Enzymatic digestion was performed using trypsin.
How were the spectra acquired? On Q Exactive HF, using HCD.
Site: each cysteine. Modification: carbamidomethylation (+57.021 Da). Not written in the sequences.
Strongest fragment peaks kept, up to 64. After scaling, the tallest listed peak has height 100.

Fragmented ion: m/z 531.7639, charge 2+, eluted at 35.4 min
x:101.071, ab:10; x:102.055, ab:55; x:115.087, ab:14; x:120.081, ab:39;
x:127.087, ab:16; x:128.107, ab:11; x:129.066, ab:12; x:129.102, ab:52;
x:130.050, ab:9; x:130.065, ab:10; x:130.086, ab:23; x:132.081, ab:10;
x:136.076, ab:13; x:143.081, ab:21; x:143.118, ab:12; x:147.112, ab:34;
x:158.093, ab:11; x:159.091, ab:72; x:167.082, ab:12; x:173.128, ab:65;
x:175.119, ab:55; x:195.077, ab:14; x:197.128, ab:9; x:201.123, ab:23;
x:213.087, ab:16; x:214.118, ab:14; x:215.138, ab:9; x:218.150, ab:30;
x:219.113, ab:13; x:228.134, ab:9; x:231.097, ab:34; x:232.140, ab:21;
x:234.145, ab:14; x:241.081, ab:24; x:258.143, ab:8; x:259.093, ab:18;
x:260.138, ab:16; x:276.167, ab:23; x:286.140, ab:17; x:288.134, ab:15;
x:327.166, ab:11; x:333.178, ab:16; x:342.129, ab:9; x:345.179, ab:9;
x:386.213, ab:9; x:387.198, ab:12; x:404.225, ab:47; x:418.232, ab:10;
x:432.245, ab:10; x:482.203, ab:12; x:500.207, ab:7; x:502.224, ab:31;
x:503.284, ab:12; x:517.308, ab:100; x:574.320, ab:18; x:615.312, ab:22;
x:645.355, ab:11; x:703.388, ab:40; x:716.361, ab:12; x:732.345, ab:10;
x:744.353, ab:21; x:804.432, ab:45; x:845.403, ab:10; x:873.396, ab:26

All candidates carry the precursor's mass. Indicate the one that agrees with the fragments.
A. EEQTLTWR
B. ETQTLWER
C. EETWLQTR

C, which is EETWLQTR. Matches among the b and y ions: 3 for A, 2 for B and 7 for C.

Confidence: 0.99
Fragment assignments:
- 101.071: Imm-Q
- 102.055: a1
- 158.093: y1-NH3
- 159.091: Imm-W
- 175.119: y1
- 231.097: a2
- 241.081: b2-H2O
- 259.093: b2
- 276.167: y2
- 342.129: b3-H2O
- 386.213: y3-H2O
- 387.198: y3-NH3
- 404.225: y3
- 517.308: y4
- 703.388: y5
- 804.432: y6